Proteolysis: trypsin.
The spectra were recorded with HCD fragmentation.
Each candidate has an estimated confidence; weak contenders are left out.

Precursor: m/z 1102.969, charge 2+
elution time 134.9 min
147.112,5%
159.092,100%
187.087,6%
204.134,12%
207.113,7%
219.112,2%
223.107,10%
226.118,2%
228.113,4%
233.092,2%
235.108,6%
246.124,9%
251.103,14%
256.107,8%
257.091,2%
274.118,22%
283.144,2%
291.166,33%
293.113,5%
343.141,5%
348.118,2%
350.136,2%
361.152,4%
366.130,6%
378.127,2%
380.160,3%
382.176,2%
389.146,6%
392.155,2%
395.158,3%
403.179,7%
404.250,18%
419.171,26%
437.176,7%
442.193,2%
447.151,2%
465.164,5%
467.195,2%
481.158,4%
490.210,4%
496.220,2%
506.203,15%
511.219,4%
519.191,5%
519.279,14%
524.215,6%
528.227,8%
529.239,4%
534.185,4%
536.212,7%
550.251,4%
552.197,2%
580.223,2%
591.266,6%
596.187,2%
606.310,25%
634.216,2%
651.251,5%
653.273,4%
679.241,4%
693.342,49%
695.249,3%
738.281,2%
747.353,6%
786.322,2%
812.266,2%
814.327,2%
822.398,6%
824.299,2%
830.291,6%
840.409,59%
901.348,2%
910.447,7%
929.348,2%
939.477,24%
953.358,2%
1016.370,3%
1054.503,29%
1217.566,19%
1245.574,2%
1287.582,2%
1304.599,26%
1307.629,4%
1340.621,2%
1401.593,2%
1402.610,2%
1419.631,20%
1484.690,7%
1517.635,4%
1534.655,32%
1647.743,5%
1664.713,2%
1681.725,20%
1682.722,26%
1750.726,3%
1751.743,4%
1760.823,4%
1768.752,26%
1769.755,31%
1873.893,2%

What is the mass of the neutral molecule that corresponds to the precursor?
2203.923 Da, found by subtracting 1.00728 from the m/z and multiplying the difference by 2.

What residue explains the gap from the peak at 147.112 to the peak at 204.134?
The two peaks differ by 57.022; this matches glycine (G), residue mass 57.021.

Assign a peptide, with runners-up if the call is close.
- YSWSFDDSYDVFSSDLSGK: 0.99

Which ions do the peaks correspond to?
imm. W = 159.092, y8 = 840.409, y7 = 693.342, y3 = 291.166, y14 = 1534.655, y16 M+1 = 1769.755, y10 = 1054.503, b3-H2O = 419.171, y15 M+1 = 1682.722, y12 = 1304.599, y16 = 1768.752, y6 = 606.310, y9 = 939.477, internal SW = 274.118, y13 = 1419.631, y15 = 1681.725, y11 = 1217.566, y4 = 404.250, b4-H2O = 506.203, y5 = 519.279, b2 = 251.103, y2 = 204.134, a2 = 223.107, internal SW-CO = 246.124, internal SW-H2O = 256.107, internal WSFD = 536.212, internal SF-CO = 207.113, internal SSDL = 403.179, internal SF = 235.108, y8-H2O = 822.398, internal DSY = 366.130, b4 = 524.215, internal SWS-H2O = 343.141, y1 = 147.112, internal SFDD = 465.164, y14-NH3 = 1517.635, y16-NH3 = 1751.743, internal SWS = 361.152, b5-H2O = 653.273, internal DDSY = 481.158, y13-NH3 = 1402.610, internal DSY-H2O = 348.118, b2-H2O = 233.092, y12-NH3 = 1287.582, internal SFD = 350.136, internal FDD = 378.127, a4 = 496.220
Looks chimeric with: AFYEIAPQTDLWILYGSTEAEPMAHIEGR, charge 3, m/z 1103.54; its peaks: b2 = 219.112, b3 = 382.176, b4 = 511.219, y12 = 1340.621, y15 = 1647.743, y16 = 1760.823